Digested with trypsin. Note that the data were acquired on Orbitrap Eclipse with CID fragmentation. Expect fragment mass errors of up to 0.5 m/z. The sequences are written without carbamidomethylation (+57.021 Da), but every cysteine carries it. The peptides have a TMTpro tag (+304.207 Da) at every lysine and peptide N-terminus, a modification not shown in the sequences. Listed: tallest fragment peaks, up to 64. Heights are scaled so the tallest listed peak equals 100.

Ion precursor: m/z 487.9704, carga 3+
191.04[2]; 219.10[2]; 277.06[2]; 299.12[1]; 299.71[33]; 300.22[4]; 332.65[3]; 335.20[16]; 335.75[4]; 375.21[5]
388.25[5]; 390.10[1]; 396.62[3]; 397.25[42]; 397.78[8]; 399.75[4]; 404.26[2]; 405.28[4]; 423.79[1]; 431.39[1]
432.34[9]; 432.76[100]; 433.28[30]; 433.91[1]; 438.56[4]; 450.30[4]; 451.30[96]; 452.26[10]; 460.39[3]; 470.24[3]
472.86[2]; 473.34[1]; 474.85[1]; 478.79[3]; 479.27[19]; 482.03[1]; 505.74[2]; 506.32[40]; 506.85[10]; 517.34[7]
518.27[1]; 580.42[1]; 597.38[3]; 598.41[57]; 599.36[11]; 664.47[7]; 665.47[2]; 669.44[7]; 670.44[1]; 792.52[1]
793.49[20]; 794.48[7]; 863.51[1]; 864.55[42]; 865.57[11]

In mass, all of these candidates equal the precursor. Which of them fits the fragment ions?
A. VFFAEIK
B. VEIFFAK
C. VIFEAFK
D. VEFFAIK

The answer is VIFEAFK, option C.

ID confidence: 99%
Fragment annotation: 299.71 y2 2+, 335.20 y3 2+, 388.25 b4-H2O 2+, 397.25 b4 2+, 399.75 y4 2+, 432.76 b5 2+, 451.30 y1, 452.26 y1 isotope, 506.32 b6 2+, 517.34 b2, 518.27 b2 isotope, 598.41 y2, 599.36 y2 isotope, 664.47 b3, 665.47 b3 isotope, 669.44 y3, 670.44 y3 isotope, 793.49 b4, 794.48 b4 isotope, 864.55 b5, 865.57 b5 isotope